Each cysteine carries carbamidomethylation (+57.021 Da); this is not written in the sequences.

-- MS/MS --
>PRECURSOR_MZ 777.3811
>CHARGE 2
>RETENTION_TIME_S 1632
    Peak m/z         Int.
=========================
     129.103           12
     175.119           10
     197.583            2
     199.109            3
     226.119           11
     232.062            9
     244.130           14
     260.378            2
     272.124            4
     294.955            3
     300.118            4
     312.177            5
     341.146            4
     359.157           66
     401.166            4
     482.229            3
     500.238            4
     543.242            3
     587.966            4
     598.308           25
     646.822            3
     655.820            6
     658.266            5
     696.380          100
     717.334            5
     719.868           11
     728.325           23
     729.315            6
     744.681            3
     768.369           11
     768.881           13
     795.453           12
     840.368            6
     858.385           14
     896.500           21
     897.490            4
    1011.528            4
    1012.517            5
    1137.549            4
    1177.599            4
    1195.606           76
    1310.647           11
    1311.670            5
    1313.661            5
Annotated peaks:
- 175.119: y1
- 312.177: y2
- 696.380: y6
- 795.453: y7
- 896.500: y8
- 1011.528: y9
- 1195.606: y11
- 598.308: y11^2
- 1310.647: y12
- 655.820: y12^2
- 719.868: y13^2
- 244.130: b2
- 359.157: b3
- 543.242: b5
- 658.266: b6
- 858.385: b8
- 1177.599: y11-18
- 646.822: y12-18^2
- 226.119: b2-18
- 341.146: b3-18
- 840.368: b8-18
- 768.369: precursor-18^2
- 199.109: int(PT)
- 300.118: int(DPS)
- 401.166: int(PSDT)
- 500.238: int(PSDTV)
Assignment: DKDPSDTVPTSVHR [very strong]
Mods: none | Share of listed intensity explained: 80% | Protein: Phospholipase B1, membrane-associated (PLB1, Q6P1J6) | Position in protein: 372-385 | Measured neutral mass: 1552.748 Da | Residues whose order the peaks leave open: P4-S5, P9-V12

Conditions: The specimen is from Homo sapiens. MS/MS fragmentation: HCD.